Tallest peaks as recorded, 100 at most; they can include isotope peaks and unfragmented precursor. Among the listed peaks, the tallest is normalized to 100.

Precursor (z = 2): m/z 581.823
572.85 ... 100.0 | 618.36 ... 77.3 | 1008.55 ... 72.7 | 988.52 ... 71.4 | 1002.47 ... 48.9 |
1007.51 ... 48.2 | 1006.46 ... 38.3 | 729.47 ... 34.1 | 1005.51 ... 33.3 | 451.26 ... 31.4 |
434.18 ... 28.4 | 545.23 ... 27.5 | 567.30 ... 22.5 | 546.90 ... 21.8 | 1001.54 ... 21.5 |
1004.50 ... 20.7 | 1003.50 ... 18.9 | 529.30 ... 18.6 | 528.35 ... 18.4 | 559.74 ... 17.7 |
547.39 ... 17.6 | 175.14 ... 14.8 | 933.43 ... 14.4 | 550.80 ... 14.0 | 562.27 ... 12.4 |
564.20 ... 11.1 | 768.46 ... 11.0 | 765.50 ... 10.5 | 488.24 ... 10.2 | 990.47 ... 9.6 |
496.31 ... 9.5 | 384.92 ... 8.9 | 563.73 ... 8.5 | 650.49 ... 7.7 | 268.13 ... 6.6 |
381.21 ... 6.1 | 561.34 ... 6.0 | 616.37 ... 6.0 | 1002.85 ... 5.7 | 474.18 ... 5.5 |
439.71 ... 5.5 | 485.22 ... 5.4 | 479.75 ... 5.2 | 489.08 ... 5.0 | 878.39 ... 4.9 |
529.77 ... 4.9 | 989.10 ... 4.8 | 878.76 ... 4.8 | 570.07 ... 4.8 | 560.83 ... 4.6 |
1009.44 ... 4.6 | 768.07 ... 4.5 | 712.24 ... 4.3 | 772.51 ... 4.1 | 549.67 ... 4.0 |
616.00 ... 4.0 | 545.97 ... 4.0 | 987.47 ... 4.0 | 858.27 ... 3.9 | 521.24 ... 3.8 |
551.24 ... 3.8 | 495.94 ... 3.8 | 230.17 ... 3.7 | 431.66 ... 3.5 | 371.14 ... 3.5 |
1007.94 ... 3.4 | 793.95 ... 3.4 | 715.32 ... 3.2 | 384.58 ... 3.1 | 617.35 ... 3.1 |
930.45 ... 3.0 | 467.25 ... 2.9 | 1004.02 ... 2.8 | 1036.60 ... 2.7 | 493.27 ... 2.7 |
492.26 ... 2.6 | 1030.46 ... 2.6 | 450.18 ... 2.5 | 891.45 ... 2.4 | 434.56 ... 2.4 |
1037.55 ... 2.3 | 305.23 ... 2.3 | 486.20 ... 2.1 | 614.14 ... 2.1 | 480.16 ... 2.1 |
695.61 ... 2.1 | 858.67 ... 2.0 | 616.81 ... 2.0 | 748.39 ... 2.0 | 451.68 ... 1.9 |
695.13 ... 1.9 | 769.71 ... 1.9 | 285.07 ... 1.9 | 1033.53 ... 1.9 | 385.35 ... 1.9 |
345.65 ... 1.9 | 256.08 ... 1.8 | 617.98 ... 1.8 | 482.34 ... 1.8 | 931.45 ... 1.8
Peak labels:
- 175.14: y1 +R
- 545.23: y5
- 616.37: y6 +A
- 729.47: y7 +L
- 434.18: b1 +[+304.2071]-E
- 547.39: b2 +L
- 618.36: b3 +A
- 772.51: b5 +PG
- 988.52: b7 +TD
- 529.30: b2-H2O
- 572.85: precursor-H2O²⁺
Putative peptide: [+304.2071]-ELAPGTDR
Posterior probability: 99%
Other contenders: none found
Mods: a TMTpro tag on the N-terminus
Elemental formula: C43[13C]7H84N12[15N]2O17
Bond coverage: 5 of 7
Protein: Alpha-1,4-glucan:maltose-1-phosphate maltosyltransferase (glgE, A0A291QGE6)
Residues: 70-77
Organism: Streptomyces formicae
Measured neutral mass: 1161.631 Da

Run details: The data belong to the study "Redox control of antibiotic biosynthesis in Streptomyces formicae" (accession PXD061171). Organism(s): Streptomyces formicae. Sample conditions: material: whole-cell biomass; medium: SFM agar; time: 5 days growth. Proteins were digested with trypsin. Tandem mass spectra were obtained on Orbitrap Eclipse by means of CID fragmentation. Expect fragment mass errors of up to 0.5 m/z.